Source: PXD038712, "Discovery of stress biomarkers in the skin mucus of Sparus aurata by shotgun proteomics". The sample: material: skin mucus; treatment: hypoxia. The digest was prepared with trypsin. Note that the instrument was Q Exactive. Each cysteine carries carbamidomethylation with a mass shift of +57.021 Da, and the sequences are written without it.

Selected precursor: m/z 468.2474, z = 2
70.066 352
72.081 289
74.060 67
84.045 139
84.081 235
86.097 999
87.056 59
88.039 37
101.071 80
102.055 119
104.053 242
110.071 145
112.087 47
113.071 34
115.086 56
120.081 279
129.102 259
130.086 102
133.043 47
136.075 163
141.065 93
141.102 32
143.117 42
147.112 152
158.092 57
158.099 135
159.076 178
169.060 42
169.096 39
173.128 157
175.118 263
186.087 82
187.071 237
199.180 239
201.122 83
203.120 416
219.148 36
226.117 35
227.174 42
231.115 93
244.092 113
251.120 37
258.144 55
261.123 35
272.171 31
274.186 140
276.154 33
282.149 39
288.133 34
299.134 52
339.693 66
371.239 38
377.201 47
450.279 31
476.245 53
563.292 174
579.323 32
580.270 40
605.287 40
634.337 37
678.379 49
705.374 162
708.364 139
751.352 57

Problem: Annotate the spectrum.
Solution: y1 +K at 147.112, y2 +E at 276.154, y3 +T at 377.201, y6 +SGL at 634.337, y7 +A at 705.374, b2 +MV at 231.115, y1-H2O at 129.102, y1-NH3 at 130.086, y2-H2O at 258.144, a2 at 203.120, immonium V at 72.081, immonium T at 74.060, immonium E-H2O at 84.045, immonium K-NH3 at 84.081, immonium L/I at 86.097, immonium E at 102.055, immonium M at 104.053

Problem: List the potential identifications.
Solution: MVASGLTEK
Match confidence: 0.98

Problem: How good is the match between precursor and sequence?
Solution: That is an error of +0.9 ppm, since the calculated m/z is 468.2470.

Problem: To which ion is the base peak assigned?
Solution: The identity of the m/z 86.097 peak is immonium L/I: the immonium ion of leucine or isoleucine.

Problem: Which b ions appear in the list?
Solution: b2.

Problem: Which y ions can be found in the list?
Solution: y1, y2, y3, y6 and y7.